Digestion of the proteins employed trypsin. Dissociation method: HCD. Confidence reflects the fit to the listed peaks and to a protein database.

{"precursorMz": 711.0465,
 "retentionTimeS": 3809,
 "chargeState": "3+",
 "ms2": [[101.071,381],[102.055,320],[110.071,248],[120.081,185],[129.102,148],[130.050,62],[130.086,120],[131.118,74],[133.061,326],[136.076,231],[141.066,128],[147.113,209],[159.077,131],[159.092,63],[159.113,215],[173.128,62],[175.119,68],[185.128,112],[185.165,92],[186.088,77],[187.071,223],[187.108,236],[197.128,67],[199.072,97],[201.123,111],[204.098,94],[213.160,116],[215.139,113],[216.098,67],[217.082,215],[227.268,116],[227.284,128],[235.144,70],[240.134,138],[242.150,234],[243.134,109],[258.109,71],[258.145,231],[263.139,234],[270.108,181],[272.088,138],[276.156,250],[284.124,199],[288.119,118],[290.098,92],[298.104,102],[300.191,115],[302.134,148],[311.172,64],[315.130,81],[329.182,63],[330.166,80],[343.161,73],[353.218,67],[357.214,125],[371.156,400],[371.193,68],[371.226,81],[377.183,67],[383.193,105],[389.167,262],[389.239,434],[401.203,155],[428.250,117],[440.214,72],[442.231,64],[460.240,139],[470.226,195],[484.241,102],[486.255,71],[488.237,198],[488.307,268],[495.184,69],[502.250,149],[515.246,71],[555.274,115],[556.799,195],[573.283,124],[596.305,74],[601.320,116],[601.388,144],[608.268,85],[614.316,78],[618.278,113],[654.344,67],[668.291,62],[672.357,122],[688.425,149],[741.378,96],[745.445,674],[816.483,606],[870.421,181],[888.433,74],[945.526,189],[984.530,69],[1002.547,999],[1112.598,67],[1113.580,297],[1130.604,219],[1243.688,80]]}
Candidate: VSDSVLASEIQGEAGSLVIEK
Match confidence: 99%
Modified residues: none
Intensity explained: 75%
Backbone bonds with an ion: 18 of 20
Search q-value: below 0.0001
Interpreted peaks: 101.071 [immonium Q]; 102.055 [immonium E]; 129.102 [y(1)-H2O]; 130.086 [y(1)-NH3]; 141.066 [int(AS-H2O)]; 147.113 [y(1)]; 159.077 [int(AS)]; 159.113 [a(2)]; 173.128 [int(SL-CO)]; 185.128 [int(LA)]; 185.165 [int(VL-CO)]; 186.088 [int(QG)]; 187.071 [int(GE)]; 187.108 [b(2)]; 199.072 [int(SE-H2O)]; 201.123 [int(SL)]; 213.160 [int(VL)]; 215.139 [int(EI-CO)]; 216.098 [int(AGS)]; 217.082 [int(SE)]; 242.150 [int(IQ)]; 243.134 [int(EI)]; 258.109 [int(GEA)]; 258.145 [y(2)-H2O]; 270.108 [int(ASE-H2O)]; 272.088 [int(SDS-H2O)]; 276.156 [y(2)]; 284.124 [b(3)-H2O]; 288.119 [int(ASE)]; 290.098 [int(SDS)]; 300.191 [int(SVL)]; 302.134 [b(3)]; 315.130 [int(QGE)]; 329.182 [int(AGSL)]; 330.166 [int(SEI)]; 357.214 [int(GSLV)]; 371.156 [b(4)-H2O]; 371.193 [int(EIQ)]; 371.226 [y(3)-H2O]; 389.167 [b(4)]; 389.239 [y(3)]; 401.203 [int(LASE)]; 460.240 [a(5)]; 470.226 [b(5)-H2O]; 488.237 [b(5)]; 488.307 [y(4)]; 556.799 [y(11)-H2O 2+]; 601.320 [b(6)]; 601.388 [y(5)]; 654.344 [b(7)-H2O]; 672.357 [b(7)]; 688.425 [y(6)]; 741.378 [b(8)-H2O]; 745.445 [y(7)]; 816.483 [y(8)]; 870.421 [b(9)-H2O]; 888.433 [b(9)]; 945.526 [y(9)]; 984.530 [y(10)-H2O]; 1002.547 [y(10)]; 1112.598 [y(11)-H2O]; 1113.580 [y(11)-NH3]; 1130.604 [y(11)]; 1243.688 [y(12)]